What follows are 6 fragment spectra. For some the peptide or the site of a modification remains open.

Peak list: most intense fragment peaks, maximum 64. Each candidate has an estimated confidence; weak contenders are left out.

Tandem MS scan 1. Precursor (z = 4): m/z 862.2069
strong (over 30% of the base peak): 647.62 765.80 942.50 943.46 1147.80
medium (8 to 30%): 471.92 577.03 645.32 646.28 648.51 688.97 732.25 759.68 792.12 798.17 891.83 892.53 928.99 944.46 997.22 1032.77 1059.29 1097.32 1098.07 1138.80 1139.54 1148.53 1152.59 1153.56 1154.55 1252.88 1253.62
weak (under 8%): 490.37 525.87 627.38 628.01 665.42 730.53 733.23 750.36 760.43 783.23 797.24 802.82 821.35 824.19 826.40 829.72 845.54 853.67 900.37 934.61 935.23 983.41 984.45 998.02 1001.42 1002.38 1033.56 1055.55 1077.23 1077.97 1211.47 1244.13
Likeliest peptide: no reliable match

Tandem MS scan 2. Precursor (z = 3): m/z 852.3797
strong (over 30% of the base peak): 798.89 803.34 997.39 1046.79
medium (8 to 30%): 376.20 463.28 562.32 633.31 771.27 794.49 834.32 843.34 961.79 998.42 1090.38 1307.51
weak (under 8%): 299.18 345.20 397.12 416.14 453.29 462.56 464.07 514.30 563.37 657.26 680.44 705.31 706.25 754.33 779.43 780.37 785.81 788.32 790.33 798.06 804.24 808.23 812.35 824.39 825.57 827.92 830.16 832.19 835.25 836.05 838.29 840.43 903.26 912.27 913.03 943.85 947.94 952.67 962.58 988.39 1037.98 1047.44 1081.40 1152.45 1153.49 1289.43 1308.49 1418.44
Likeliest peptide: (+229.16)-C(+57.02)GS(+79.97)PSDSSTTEEM(+15.99)EVAVSK(+229.16) (confidence 0.50); alternatively (+229.16)-C(+57.02)GSPSDSS(+79.97)TTEEM(+15.99)EVAVSK(+229.16) (confidence 0.20); alternatively (+229.16)-C(+57.02)GSPSDS(+79.97)STTEEM(+15.99)EVAVSK(+229.16) (confidence 0.10); alternatively (+229.16)-C(+57.02)GSPSDSST(+79.97)TEEM(+15.99)EVAVSK(+229.16) (confidence 0.10); alternatively anything else (confidence 0.10)
Too few site-determining ions to place the modification firmly.
Assignments, assuming the first: y1 at 376.20, y2 at 463.28, y3 at 562.32, y3 13C at 563.37, y4 at 633.31, b13-H3PO4++ at 798.89, y6-H2O at 843.34, b14++ at 912.27, b15++ at 961.79, b16-H2O++ at 988.39, b16++ at 997.39, b17-H2O++ at 1037.98, b17++ at 1046.79, b18-H2O++ at 1081.40, b18++ or b9-H3PO4 at 1090.38, b10 at 1289.43, b11 at 1418.44

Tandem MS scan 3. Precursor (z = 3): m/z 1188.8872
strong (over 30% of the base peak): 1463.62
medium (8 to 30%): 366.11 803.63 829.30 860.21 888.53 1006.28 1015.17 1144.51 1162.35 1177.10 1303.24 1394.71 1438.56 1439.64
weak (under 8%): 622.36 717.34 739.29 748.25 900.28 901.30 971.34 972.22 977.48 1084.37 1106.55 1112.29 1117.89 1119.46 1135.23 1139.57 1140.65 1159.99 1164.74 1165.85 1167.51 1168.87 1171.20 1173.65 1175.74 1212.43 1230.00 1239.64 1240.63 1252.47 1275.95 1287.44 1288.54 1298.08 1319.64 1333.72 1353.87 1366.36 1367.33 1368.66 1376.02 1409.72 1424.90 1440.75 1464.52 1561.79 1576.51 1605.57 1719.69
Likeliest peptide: (+229.16)-DSLGDFIEHYAQLGPSS(+79.97)PEQLAAGAEEGGGPR (confidence 0.70); alternatively (+229.16)-DSLGDFIEHYAQLGPS(+79.97)SPEQLAAGAEEGGGPR (confidence 0.30)
Too few site-determining ions to place the modification firmly.
Assignments, assuming the first: b9++ at 622.36, b5 at 717.34, b11++ at 739.29, y16++ or b12++ at 803.63, y9 at 829.30, b13++ at 860.21, b14++ at 888.53, y10 at 900.28, b7 at 977.48, b17-H3PO4++ at 1015.17, y12 at 1084.37, b8 at 1106.55, b19++ at 1177.10, y13 at 1212.43, y24++ at 1230.00, b23-H3PO4++ at 1319.64, b23++ at 1368.66, y27++ at 1424.90, y15 at 1438.56, y15 13C at 1439.64

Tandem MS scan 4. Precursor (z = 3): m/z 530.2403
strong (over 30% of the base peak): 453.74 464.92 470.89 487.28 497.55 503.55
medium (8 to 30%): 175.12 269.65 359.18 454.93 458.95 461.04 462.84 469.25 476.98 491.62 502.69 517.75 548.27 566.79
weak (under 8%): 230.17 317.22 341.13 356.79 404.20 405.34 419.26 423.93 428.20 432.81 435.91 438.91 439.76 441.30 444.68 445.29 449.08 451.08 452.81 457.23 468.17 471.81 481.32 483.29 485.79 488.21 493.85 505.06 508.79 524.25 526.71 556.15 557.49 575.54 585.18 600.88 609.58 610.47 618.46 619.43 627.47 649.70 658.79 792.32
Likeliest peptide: (+229.16)-SST(+79.97)PPRQS(+79.97)PSR (confidence 0.65); alternatively (+229.16)-SST(+79.97)PPRQSPS(+79.97)R (confidence 0.20); alternatively (+229.16)-SS(+79.97)TPPRQS(+79.97)PSR (confidence 0.05)
Too few site-determining ions to place the modification firmly.
Assignments, assuming the first: y1 at 175.12, b1 at 317.22, y6-H3PO4++ at 356.79, y3 at 359.18, b2 at 404.20, y4-H3PO4 at 428.20, y8-H3PO4++ or y7++ at 453.74, b3-H3PO4 at 487.28, b3-H3PO4 13C at 488.21, precursor-H3PO4+++ at 497.55, y8++ at 502.69, b8-H3PO4++ at 566.79, b3 at 585.18, b10-H3PO4++ at 658.79

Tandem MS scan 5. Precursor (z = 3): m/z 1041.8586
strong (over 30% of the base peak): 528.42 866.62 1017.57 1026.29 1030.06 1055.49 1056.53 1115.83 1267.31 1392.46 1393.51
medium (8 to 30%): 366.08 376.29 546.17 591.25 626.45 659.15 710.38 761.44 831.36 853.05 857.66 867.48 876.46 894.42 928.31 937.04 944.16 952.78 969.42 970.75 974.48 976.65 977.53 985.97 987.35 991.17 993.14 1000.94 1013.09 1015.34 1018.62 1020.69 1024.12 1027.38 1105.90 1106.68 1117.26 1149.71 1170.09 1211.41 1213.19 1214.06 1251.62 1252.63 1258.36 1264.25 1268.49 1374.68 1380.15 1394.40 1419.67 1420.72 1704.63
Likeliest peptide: unassigned

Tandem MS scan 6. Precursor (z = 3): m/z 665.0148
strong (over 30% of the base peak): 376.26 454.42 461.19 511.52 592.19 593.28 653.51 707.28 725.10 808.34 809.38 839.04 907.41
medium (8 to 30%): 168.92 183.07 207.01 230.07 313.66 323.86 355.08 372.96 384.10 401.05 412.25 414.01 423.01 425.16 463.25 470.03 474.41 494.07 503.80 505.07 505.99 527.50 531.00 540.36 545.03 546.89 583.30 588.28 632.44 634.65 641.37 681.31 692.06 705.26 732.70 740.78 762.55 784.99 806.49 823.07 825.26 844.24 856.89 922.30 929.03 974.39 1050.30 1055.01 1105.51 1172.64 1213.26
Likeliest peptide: (+229.16)-S(+79.97)LTNLSFLTDSEK(+229.16) (confidence 0.80); alternatively (+229.16)-SLT(+79.97)NLSFLTDSEK(+229.16) (confidence 0.20)
Too few site-determining ions to place the modification firmly.
Assignments, assuming the first: y1 at 376.26, b2-H3PO4 at 412.25, b6-H2O++ at 454.42, y6++ at 461.19, b6++ at 463.25, y2 at 505.07, a3 at 583.30, y3 at 592.19, precursor-H3PO4+++ at 632.44, y9++ or b9-H2O++ at 634.65, y10++ at 692.06, y4 at 707.28, b4 at 725.10, y5 at 808.34, b6-H2O at 907.41, b7-H3PO4 at 974.39

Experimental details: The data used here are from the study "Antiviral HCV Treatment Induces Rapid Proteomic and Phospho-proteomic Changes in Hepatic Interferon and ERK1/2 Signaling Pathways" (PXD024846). The sample under study is from Homo sapiens. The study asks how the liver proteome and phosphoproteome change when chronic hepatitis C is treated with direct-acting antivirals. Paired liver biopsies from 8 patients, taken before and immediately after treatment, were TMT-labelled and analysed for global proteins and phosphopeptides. What were the spectra measured on? Orbitrap Fusion. Fragment masses are of low resolution, good to about 0.5 m/z.